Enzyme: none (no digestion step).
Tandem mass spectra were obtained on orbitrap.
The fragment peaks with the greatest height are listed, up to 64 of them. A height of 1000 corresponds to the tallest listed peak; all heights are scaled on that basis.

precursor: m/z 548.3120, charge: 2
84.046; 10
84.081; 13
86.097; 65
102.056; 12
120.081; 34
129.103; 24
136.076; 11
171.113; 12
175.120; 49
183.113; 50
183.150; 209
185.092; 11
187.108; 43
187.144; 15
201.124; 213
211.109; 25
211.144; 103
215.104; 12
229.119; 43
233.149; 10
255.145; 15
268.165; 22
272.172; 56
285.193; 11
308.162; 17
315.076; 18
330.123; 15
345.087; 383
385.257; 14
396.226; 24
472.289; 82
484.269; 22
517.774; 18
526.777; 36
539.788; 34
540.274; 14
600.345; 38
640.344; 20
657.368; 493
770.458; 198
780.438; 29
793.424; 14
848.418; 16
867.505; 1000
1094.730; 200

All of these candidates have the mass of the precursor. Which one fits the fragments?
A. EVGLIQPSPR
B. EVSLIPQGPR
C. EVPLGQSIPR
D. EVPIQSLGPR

Candidate C, EVPLGQSIPR. Count the b and y ions that match: 4 for A, 4 for B, 9 for C and 6 for D.

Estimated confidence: firm
Peaks accounted for:
175.120 y1
272.172 y2
385.257 y3
472.289 y4
600.345 y5
657.368 y6
770.458 y7
867.505 y8
229.119 b2
255.145 y2-NH3
640.344 y6-NH3
211.109 b2-H2O
308.162 b3-H2O
102.056 a1
201.124 a2
171.113 int LG
183.150 int PL-CO
211.144 int PL
268.165 int PLG
396.226 int PLGQ
84.046 Imm-E-H2O
86.097 Imm-L/I